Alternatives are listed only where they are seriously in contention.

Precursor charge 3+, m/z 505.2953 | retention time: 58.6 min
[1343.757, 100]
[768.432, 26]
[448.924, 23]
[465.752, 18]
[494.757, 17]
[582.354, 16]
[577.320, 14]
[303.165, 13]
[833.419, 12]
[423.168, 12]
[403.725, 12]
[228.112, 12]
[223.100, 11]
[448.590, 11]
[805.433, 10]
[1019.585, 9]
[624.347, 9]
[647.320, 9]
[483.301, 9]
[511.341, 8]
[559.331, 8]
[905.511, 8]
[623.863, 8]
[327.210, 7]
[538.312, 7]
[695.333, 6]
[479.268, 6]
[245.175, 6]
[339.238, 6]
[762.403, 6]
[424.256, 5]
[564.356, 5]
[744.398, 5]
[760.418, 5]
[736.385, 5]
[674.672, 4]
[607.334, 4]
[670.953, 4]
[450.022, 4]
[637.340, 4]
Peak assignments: y3-H2O+ at 339.238 | y12+++ at 448.590 | y10++ at 559.331 | y6+ at 582.354 | y11++ at 623.863 | y7+ at 768.432 | y8+ at 905.511 | y12+ at 1343.757
Shortlist: {"AVPEVIHWAPGLPK": "60%"}
Measured neutral mass: 1512.864 Da

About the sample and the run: The sample derives from Chlamydomonas reinhardtii. Experimental condition: material: purified mitochondria; extract: immunoprecipitation eluate. Proteins were cut into peptides with trypsin. Tandem mass spectra were obtained on Q Exactive.